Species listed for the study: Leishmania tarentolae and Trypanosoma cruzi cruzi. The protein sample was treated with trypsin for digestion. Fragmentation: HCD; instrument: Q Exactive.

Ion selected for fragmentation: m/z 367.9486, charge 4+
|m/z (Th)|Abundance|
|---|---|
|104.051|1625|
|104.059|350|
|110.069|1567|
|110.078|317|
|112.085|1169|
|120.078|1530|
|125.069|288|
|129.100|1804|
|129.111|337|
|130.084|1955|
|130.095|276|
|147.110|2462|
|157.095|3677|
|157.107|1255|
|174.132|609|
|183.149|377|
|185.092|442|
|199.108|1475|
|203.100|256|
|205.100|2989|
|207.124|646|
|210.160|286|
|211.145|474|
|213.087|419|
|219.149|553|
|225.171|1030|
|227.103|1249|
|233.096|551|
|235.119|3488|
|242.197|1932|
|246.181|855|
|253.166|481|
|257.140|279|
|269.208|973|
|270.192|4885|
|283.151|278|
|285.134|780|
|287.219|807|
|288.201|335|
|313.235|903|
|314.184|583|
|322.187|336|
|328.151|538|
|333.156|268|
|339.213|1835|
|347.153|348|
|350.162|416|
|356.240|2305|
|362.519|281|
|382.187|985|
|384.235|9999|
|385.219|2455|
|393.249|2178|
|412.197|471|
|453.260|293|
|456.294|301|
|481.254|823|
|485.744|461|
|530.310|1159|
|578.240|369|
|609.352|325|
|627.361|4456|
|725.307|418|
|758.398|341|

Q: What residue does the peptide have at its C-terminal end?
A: Lysine (K)

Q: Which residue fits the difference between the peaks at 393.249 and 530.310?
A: The observed gap, 137.061, agrees with the residue mass of histidine (H), 137.059.

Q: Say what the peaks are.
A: 147.110 y1, 246.181 y2, 393.249 y3, 530.310 y4, 627.361 y5, 314.184 y5²⁺, 758.398 y6, 362.519 y9³⁺, 270.192 b2, 384.235 b3, 130.084 y1-NH3, 485.744 y8-H2O²⁺, 253.166 b2-NH3, 242.197 a2, 356.240 a3, 199.108 PE-CO internal, 205.100 TM-CO internal, 207.124 PH-CO internal, 227.103 PE internal, 233.096 TM internal, 235.119 PH internal, 257.140 HF-CO internal, 285.134 HF internal, 328.151 PET internal, 382.187 PHF internal, 481.254 PHFV internal, 104.051 M immonium, 110.069 H immonium, 120.078 F immonium

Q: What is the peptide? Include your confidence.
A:
  RLNPETMPHFVK, 0.99